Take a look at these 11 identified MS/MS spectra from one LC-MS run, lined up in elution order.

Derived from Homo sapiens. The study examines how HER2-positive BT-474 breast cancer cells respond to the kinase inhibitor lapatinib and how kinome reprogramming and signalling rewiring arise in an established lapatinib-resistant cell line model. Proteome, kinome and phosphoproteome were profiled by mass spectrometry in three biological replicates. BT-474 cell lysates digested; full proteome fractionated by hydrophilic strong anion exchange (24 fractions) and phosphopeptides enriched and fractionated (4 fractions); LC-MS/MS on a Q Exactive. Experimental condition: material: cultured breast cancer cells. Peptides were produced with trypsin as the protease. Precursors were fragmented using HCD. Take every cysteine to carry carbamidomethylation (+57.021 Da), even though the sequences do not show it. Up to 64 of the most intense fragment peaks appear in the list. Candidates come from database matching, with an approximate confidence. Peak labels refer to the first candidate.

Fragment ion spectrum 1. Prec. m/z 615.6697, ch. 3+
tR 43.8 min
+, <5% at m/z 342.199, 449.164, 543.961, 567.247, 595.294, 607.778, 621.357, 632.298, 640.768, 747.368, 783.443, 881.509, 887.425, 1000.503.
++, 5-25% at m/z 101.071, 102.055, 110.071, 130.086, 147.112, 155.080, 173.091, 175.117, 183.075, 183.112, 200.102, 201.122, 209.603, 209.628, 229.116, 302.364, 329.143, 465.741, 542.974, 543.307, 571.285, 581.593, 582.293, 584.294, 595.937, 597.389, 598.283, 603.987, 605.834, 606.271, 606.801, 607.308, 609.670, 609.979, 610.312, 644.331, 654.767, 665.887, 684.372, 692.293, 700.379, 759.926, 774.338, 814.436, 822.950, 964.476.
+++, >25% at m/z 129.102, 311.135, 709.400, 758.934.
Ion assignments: 101.071 Q immonium | 102.055 a1 | 110.071 H immonium | 129.102 y1-H2O | 130.086 y1-NH3 | 147.112 y1 | 173.091 a2 | 183.075 b2-H2O | 200.102 int AQ | 201.122 int EV-CO | 229.116 int EV | 311.135 b3-H2O | 329.143 b3 | 342.199 int LEV | 609.670 parent-H2O+++ | 609.979 parent-NH3+++ | 610.312 parent-NH3+++ isotope | 621.357 y10-H2O++ | 665.887 y11++ | 700.379 y12-H2O++ | 709.400 y12++ | 758.934 y13++ | 814.436 y14-NH3++ | 822.950 y14++ | 881.509 y7 | 964.476 b9
Sequence: EAQVSAQHLEVHLKQK, probability 90%
Theoretical neutral mass: 1843.9904 Da
Error: -1.7 ppm
Cleavages seen: 6 of 15
Protein match: Citron Rho-interacting kinase (CIT, O14578)
Location: 702-717

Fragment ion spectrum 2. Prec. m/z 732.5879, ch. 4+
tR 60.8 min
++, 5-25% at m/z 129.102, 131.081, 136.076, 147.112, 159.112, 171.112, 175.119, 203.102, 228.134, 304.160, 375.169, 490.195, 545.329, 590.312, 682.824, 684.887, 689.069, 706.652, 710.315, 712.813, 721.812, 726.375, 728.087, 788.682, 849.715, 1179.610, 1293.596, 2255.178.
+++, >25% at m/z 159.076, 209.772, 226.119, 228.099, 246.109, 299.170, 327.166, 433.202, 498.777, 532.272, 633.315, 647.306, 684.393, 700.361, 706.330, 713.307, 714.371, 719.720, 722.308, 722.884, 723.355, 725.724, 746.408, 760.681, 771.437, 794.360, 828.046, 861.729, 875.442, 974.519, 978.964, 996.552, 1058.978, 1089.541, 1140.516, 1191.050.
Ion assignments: 129.102 y1-H2O | 131.081 a2 | 136.076 Y immonium | 147.112 y1 | 159.076 b2 | 228.099 b3-H2O | 246.109 b3 | 327.166 b4-H2O | 545.329 y5 | 706.330 y17+++ | 728.087 parent-H2O++++ | 760.681 y18+++ | 794.360 y19+++ | 828.046 y20+++ | 861.729 y21+++ | 978.964 y16++ | 1058.978 y17++ | 1140.516 y18++ | 1191.050 y19++
Sequence: TGSVTTTYCCNQDHCNKIELPTTVK, probability 90%
Theoretical neutral mass: 2926.3259 Da
Error: -1.2 ppm
Cleavages seen: 10 of 24
Protein match: TGF-beta receptor type-1 (TGFBR1, P36897)
Location: 92-116

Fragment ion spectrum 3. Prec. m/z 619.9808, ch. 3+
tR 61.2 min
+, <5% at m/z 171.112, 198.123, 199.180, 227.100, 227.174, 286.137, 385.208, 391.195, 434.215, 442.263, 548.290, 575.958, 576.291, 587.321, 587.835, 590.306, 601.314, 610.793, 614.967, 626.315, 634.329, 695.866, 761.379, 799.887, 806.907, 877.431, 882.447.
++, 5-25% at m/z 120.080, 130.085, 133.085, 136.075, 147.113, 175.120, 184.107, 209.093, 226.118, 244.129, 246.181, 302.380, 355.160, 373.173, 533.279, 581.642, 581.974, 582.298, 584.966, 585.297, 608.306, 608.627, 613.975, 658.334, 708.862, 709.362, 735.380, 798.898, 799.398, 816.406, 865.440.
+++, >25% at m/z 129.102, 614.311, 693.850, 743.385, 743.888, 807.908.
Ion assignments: 120.080 F immonium | 136.075 Y immonium | 171.112 int VA | 175.120 y1 | 226.118 b2-H2O | 227.100 b2-NH3 | 244.129 b2 | 355.160 b3-H2O | 373.173 b3 | 434.215 y3 | 533.279 y4 | 581.642 y14+++ | 581.974 y14+++ isotope | 601.314 y9++ | 613.975 parent-H2O+++ | 614.311 parent-NH3+++ | 634.329 y5 | 658.334 y10++ | 693.850 y11++ | 735.380 y6 | 743.385 y12++ | 743.888 y12++ isotope | 798.898 y13-H2O++ | 799.398 y13-NH3++ | 807.908 y13++ | 882.447 y7
Sequence: DKEVANRYFTTVCVR, probability 99%
Theoretical neutral mass: 1856.9203 Da
Error: +0.1 ppm
Cleavages seen: 12 of 14
Protein match: GTPase-activating protein and VPS9 domain-containing protein 1 (GAPVD1, Q14C86)
Location: 1241-1255

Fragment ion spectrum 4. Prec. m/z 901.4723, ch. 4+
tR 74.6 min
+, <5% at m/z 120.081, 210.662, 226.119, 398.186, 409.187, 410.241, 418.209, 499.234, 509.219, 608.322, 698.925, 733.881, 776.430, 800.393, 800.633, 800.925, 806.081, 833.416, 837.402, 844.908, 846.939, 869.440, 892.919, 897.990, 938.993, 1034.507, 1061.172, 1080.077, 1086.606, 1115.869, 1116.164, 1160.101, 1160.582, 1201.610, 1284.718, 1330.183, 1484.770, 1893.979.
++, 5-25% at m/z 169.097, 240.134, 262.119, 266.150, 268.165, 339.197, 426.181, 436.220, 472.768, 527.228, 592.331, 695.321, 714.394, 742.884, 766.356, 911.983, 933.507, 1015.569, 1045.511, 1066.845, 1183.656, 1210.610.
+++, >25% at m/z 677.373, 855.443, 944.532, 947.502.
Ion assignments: 169.097 int AP | 226.119 int PQ | 240.134 int PAA | 266.150 int APP | 268.165 int LGP | 410.241 int PQLA | 426.181 int PPAC | 472.768 y10++ | 527.228 int PPACT | 592.331 y13++ | 608.322 b19+++ | 677.373 y7 | 733.881 b16-H2O++ | 742.884 b16++ | 776.430 y8 | 846.939 b18-NH3++ | 855.443 b18++ | 911.983 b19++ | 938.993 b20-NH3++ | 944.532 y10 | 947.502 b20++ | 1015.569 y11 | 1080.077 b23++ | 1086.606 y12 | 1160.101 b24++ | 1183.656 y13 | 1201.610 b25-H2O++ | 1210.610 b25++ | 1284.718 y14 | 1330.183 b28++ | 1484.770 b16 | 1893.979 b20
Sequence: ARGAPSPGVLGPHASEPQLAPPACTPAAPAVPGPPGPR, probability 90%
Theoretical neutral mass: 3601.8576 Da
Error: +0.7 ppm
Cleavages seen: 12 of 37
Protein match: Serine/threonine-protein kinase PAK 4 (PAK4, O96013)
Location: 253-290

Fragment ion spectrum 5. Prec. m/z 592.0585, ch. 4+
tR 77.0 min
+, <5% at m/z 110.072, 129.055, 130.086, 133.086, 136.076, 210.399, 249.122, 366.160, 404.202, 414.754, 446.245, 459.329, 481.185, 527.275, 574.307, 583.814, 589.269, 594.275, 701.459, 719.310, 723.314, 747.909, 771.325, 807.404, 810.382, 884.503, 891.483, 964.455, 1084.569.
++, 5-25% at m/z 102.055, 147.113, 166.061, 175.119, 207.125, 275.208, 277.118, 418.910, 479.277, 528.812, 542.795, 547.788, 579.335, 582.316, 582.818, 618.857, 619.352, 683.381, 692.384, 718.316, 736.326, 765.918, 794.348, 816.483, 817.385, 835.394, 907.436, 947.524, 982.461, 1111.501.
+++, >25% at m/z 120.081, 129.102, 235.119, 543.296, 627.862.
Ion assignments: 102.055 a1 | 120.081 F immonium | 136.076 Y immonium | 175.119 y1 | 249.122 int FE-CO | 277.118 int FE | 414.754 y7++ | 418.910 y11+++ | 479.277 y8++ | 528.812 y9++ | 579.335 y10++ | 589.269 b5-H2O | 618.857 y11-H2O++ | 619.352 y11-NH3++ | 627.862 y11++ | 683.381 y12-H2O++ | 692.384 y12++ | 718.316 b6-H2O | 736.326 b6 | 765.918 y13++ | 807.404 a7 | 817.385 b7-H2O | 835.394 b7 | 964.455 b8-H2O | 982.461 b8 | 1111.501 b9
Sequence: ETRYGEVFEPTVERGELVVR, probability 90%
Theoretical neutral mass: 2364.2074 Da
Error: -1.0 ppm
Cleavages seen: 9 of 19
Protein match: Tyrosine-protein kinase receptor UFO (AXL, P30530)
Location: 478-497

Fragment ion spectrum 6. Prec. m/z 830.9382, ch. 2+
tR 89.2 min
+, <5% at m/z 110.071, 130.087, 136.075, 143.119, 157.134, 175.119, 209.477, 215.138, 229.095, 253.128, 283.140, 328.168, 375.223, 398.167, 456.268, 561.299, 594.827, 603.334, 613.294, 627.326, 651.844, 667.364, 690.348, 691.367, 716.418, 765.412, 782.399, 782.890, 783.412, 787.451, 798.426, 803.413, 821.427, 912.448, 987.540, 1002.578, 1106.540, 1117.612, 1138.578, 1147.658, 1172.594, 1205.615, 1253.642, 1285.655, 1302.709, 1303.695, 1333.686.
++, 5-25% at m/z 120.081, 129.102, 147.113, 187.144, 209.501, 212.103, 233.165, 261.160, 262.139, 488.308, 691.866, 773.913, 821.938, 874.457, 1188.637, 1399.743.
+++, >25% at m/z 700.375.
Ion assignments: 120.081 F immonium | 129.102 y1-H2O | 130.087 y1-NH3 | 147.113 y1 | 212.103 int PN | 233.165 a2 | 261.160 b2 | 262.139 y2 | 283.140 int PNA | 375.223 y3 | 398.167 int PNAD | 488.308 y4 | 594.827 y11++ | 603.334 y5 | 613.294 int PNADSK | 651.844 y12++ | 691.367 b13-NH3++ | 691.866 y13-NH3++ | 700.375 y13++ | 716.418 y6 | 773.913 y14++ | 787.451 y7 | 821.938 parent-NH3++ | 1002.578 y9 | 1117.612 y10 | 1172.594 b11 | 1188.637 y11 | 1399.743 y13
Sequence: LFPNADSKALDLLDK via the M+1 peak, probability 90%
Theoretical neutral mass: 1658.8879 Da
Cleavages seen: 13 of 14
Protein match: Mitogen-activated protein kinase 1 (MAPK1, P28482)
Location: 278-292

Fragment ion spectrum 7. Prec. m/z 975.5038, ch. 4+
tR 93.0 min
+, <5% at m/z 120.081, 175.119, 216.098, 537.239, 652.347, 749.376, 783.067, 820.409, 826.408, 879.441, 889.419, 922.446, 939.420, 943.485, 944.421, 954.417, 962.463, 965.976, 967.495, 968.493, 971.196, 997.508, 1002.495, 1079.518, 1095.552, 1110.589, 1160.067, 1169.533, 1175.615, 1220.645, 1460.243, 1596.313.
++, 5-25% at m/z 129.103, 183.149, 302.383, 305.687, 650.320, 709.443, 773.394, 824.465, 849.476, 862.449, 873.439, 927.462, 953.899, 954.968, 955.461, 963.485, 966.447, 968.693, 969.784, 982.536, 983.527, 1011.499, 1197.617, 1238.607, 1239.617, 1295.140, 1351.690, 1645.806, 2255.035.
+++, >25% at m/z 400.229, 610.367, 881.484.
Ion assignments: 129.103 b2++ | 175.119 y1 | 216.098 int SQ | 305.687 y6++ | 400.229 y4 | 610.367 y6 | 652.347 b11++ | 709.443 y7 | 773.394 b20+++ | 824.465 y8 | 826.408 b14++ | 862.449 b7 | 881.484 y9 | 943.485 y35++++ | 954.968 b16++ | 963.485 b8 | 982.536 y10 | 1002.495 b17-H2O++ | 1011.499 b17++ | 1095.552 b19++ | 1110.589 y11 | 1175.615 b10 | 1197.617 y12 | 1238.607 b22++ | 1295.140 b23++ | 1351.690 b24++ | 1460.243 y28-NH3++
Sequence: KKSM[Oxidation]EELTVIQCTSQELPAQTGLLSQTGDVPLPAGR, probability 99%
Theoretical neutral mass: 3897.9816 Da
Error: +1.2 ppm
Cleavages seen: 22 of 35
Protein match: Uncharacterized protein FLJ45252 (Q6ZSR9)
Location: 173-208

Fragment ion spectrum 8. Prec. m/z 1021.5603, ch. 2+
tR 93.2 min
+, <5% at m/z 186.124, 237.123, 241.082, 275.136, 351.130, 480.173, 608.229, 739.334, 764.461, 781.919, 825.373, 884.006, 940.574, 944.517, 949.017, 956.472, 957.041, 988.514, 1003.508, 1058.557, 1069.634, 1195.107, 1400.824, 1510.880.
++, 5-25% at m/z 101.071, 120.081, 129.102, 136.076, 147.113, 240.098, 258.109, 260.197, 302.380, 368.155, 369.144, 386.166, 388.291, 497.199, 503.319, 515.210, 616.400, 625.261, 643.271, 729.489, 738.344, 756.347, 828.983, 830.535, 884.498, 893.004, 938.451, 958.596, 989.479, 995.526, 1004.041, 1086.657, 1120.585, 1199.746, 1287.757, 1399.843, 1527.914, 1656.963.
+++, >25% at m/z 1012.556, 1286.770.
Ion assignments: 101.071 Q immonium | 129.102 y1-H2O | 147.113 y1 | 240.098 b2-H2O | 241.082 b2-NH3 | 258.109 b2 | 260.197 y2 | 368.155 b3-H2O | 369.144 b3-NH3 | 386.166 b3 | 388.291 y3 | 497.199 b4-H2O | 503.319 y4 | 515.210 b4 | 616.400 y5 | 625.261 b5-H2O | 643.271 b5 | 729.489 y6 | 738.344 b6-H2O | 739.334 b6-NH3 | 756.347 b6 | 764.461 y13++ | 825.373 b7-H2O | 828.983 y14++ | 830.535 y7 | 884.006 y15-H2O++ | 884.498 y15-NH3++ | 893.004 y15++ | 938.451 b8-H2O | 940.574 y8-H2O | 956.472 b8 | 957.041 y16++ | 958.596 y8 | 1012.556 parent-H2O++ | 1069.634 y9-NH3 | 1086.657 y9 | 1199.746 y10 | 1286.770 y11 | 1399.843 y12 | 1510.880 y13-NH3 | 1527.914 y13 | 1656.963 y14
Sequence: EQQEQLSLQQTIIDKLK, probability 99%
Theoretical neutral mass: 2041.1055 Da
Error: +0.3 ppm
Cleavages seen: 16 of 16
Protein match: TRAF family member-associated NF-kappa-B activator (TANK, Q92844)
Location: 43-59

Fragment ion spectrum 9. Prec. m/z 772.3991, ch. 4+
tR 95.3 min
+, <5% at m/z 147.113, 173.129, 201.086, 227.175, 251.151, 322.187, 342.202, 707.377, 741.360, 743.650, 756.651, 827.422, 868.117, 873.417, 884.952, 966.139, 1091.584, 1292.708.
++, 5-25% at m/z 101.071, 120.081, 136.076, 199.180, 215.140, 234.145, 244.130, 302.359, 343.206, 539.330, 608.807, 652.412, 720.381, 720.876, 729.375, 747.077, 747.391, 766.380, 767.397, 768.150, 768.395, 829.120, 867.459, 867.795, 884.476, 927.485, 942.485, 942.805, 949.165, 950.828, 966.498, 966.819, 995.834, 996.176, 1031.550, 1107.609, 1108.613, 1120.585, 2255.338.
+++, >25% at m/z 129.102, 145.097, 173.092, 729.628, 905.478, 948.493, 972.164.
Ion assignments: 101.071 Q immonium | 120.081 F immonium | 129.102 y1-H2O | 136.076 Y immonium | 145.097 a2 | 147.113 y1 | 173.092 b2 | 201.086 int AE | 215.140 int TL | 234.145 y2 | 244.130 b3 | 342.202 int VEL | 720.381 y12++ | 729.375 y25++++ | 729.628 y25++++ isotope | 747.077 y19+++ | 768.150 parent-NH3++++ | 768.395 parent-NH3++++ isotope | 827.422 y14++ | 829.120 y21+++ | 867.459 y22+++ | 867.795 y22+++ isotope | 884.952 y15++ | 905.478 y23+++ | 948.493 y24+++ | 972.164 y25+++ | 995.834 y26+++ | 996.176 y26+++ isotope
Sequence: TAAENDFVTLKKDVDNAYM[Oxidation]IKVELQSK, probability 90%
Theoretical neutral mass: 3085.5642 Da
Error: +1.0 ppm
Cleavages seen: 12 of 26
Protein match: Keratin, type II cytoskeletal 2 epidermal (KRT2, P35908)
Location: 276-302

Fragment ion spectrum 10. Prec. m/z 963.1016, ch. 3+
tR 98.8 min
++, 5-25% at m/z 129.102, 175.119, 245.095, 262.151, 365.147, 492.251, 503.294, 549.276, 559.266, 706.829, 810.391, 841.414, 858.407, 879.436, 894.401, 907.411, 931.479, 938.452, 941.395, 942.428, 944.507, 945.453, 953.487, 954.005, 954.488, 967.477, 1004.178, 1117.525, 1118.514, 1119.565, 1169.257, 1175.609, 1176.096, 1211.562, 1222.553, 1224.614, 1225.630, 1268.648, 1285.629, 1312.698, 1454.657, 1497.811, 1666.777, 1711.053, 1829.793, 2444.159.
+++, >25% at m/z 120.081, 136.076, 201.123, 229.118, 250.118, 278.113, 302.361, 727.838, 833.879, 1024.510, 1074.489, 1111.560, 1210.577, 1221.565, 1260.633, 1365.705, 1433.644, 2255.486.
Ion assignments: 120.081 F immonium | 136.076 Y immonium | 175.119 y1 | 201.123 int LS | 229.118 int VE | 245.095 int PM[Oxidation] | 262.151 y2 | 503.294 y4 | 727.838 y12++ | 833.879 y14++ | 858.407 b7 | 907.411 y15++ | 945.453 b8 | 967.477 y8 | 1024.510 y9 | 1074.489 b9 | 1210.577 y10 | 1221.565 b10 | 1433.644 b12 | 1454.657 y12 | 1666.777 y14
Sequence: NDRPVEFSEFPDPM[Oxidation]WGSDYVQLSR, probability 90%
Theoretical neutral mass: 2886.2919 Da
Error: -3.1 ppm
Cleavages seen: 11 of 23
Protein match: Mitogen-activated protein kinase kinase kinase 4 (MAP3K4, Q9Y6R4)
Location: 564-587

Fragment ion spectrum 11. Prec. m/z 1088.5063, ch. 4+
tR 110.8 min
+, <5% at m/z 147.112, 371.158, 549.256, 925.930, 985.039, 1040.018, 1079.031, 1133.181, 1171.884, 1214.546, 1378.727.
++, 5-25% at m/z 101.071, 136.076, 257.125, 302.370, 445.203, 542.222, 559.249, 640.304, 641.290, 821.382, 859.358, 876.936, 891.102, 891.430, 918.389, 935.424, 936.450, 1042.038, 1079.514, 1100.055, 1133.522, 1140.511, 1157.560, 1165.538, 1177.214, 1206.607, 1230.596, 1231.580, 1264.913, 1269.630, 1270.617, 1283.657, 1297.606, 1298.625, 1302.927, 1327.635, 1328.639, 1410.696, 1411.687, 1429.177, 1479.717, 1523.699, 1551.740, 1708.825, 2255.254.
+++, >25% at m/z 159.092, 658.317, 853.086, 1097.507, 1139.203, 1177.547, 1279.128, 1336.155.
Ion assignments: 101.071 Q immonium | 136.076 Y immonium | 147.112 y1 | 159.092 W immonium | 257.125 int QQ | 371.158 int PSEG | 445.203 b4 | 542.222 b5-NH3 | 559.249 b5 | 640.304 b6-H2O | 641.290 b6-NH3 | 658.317 b6 | 821.382 b7 | 853.086 y22+++ | 891.102 y23+++ | 891.430 y23+++ isotope | 918.389 b8-NH3 | 935.424 b8 | 1042.038 y18++ | 1139.203 y30+++ | 1177.214 y31+++ | 1177.547 y31+++ isotope | 1230.596 y21++ | 1231.580 y32+++ | 1270.617 y22-NH3++ | 1279.128 y22++ | 1327.635 y23-NH3++ | 1336.155 y23++ | 1378.727 y12 | 1429.177 y24++ | 1479.717 y25++ | 1551.740 y27++
Sequence: TSQQNVYNPSEGSTWNPFDDDNFSKLTAEELLNKDFAK via the M+1 peak, probability 90%
Theoretical neutral mass: 4349.0037 Da
Cleavages seen: 14 of 37
Protein match: AP2-associated protein kinase 1 (AAK1, Q2M2I8)
Location: 681-718